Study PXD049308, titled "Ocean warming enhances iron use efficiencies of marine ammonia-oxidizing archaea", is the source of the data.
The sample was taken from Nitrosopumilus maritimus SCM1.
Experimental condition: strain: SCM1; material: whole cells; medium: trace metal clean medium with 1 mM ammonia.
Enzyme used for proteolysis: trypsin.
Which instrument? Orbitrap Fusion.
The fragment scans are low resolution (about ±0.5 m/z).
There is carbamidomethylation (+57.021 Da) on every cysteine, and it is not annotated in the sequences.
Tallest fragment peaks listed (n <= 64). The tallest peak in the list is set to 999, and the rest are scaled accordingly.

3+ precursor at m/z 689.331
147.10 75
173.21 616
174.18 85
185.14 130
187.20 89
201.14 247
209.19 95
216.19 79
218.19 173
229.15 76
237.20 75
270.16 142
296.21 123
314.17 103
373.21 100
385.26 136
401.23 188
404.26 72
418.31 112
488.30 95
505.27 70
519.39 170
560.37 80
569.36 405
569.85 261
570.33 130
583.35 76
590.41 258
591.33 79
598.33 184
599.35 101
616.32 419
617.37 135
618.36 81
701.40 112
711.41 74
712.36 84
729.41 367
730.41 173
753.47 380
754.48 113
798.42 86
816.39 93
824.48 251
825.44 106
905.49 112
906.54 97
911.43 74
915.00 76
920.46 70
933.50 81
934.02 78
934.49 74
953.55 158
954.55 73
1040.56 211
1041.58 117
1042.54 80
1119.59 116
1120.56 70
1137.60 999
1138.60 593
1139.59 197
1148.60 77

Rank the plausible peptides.
SIPDGMSQIPSEAYATAEAK 99%

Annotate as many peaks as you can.
147.10 = y_1, 218.19 = y_2, 418.31 = y_4, 519.39 = y_5, 590.41 = y_6, 753.47 = y_7, 824.48 = y_8, 953.55 = y_9, 1040.56 = y_10, 1137.60 = y_11, 569.36 = y_11 2+, 933.50 = y_18 2+, 201.14 = b_2, 816.39 = b_8, 401.23 = y_4-NH3, 1119.59 = y_11-H2O, 560.37 = y_11-H2O 2+, 583.35 = b_6-H2O, 798.42 = b_8-H2O, 911.43 = b_9-H2O, 173.21 = a_2, 270.16 = a_3, 385.26 = a_4, 591.33 = y_6 M+1, 754.48 = y_7 M+1, 825.44 = y_8 M+1, 954.55 = y_9 M+1, 1041.58 = y_10 M+1, 1138.60 = y_11 M+1

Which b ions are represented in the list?
b2 and b8.

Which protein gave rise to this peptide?
A-type ATP synthase subunit I (Nmar_1693, A9A2R2), residues 217 to 236.

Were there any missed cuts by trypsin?
Zero.